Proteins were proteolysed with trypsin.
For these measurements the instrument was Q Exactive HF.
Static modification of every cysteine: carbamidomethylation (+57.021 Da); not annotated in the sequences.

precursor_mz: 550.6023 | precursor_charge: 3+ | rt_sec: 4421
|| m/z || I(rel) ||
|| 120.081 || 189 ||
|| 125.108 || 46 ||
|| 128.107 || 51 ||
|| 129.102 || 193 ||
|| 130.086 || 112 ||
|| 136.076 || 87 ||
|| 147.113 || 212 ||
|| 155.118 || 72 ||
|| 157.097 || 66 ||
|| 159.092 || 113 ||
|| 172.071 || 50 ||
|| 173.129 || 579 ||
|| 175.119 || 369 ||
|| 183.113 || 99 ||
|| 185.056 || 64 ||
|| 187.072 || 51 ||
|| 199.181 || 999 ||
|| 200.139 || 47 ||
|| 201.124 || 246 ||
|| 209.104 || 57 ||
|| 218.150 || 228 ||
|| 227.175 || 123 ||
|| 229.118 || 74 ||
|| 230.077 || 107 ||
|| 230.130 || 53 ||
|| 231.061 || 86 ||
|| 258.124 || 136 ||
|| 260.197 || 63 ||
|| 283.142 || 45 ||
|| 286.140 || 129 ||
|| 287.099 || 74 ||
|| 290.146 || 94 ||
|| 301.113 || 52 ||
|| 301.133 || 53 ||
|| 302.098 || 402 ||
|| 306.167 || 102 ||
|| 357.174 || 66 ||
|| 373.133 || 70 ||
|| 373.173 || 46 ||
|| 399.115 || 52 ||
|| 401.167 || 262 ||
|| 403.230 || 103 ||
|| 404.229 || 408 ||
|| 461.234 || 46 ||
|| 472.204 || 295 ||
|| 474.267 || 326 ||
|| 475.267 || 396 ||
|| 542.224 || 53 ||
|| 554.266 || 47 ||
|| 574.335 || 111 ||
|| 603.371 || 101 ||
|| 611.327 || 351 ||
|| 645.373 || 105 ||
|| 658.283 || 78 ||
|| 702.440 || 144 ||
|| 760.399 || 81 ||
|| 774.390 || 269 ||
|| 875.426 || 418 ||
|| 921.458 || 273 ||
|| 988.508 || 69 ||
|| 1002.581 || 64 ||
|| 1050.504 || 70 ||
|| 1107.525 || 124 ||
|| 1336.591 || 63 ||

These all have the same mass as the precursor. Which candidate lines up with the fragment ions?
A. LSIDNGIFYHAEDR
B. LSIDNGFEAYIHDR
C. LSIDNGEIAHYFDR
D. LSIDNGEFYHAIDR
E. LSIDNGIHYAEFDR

The peptide is LSIDNGEFYHAIDR (D).

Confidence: confident
What each peak is: 120.081 immonium F, 136.076 immonium Y, 173.129 a2, 175.119 y1, 183.113 b2-H2O, 201.124 b2, 287.099 int DNG, 290.146 y2, 301.113 int NGE, 306.167 y5++, 403.230 y3, 461.234 y7++, 474.267 y4, 554.266 y9++, 611.327 y5, 774.390 y6, 921.458 y7, 1050.504 y8, 1107.525 y9, 1336.591 y11